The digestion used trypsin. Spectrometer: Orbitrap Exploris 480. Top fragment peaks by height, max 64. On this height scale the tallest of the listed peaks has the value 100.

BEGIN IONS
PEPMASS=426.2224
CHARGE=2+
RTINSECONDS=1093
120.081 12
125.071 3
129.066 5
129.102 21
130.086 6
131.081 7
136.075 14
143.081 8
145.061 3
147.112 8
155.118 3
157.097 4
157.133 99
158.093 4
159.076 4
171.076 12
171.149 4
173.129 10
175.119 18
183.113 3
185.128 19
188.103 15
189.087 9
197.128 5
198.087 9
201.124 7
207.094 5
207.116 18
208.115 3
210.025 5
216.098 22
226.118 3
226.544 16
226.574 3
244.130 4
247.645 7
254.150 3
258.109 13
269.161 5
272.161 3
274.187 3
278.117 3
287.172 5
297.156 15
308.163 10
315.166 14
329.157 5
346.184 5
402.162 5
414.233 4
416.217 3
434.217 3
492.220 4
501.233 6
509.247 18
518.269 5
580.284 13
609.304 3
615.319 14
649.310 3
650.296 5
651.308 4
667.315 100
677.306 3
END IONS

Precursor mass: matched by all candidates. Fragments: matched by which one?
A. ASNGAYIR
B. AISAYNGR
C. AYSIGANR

AISAYNGR, labeled B.

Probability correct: 99%
Marked peaks:
| m/z | ion |
|---|---|
| 175.12 | y1 |
| 346.18 | y3 |
| 509.25 | y4 |
| 580.28 | y5 |
| 667.32 | y6 |
| 185.13 | b2 |
| 272.16 | b3 |
| 158.09 | y1-17 |
| 329.16 | y3-17 |
| 492.22 | y4-17 |
| 649.31 | y6-18 |
| 254.15 | b3-18 |
| 157.13 | a2 |
| 131.08 | int(SA-28) |
| 159.08 | int(SA) |
| 173.13 | int(IS-28) |
| 183.11 | int(IS-18) |
| 201.12 | int(IS) |
| 136.08 | Imm-Y |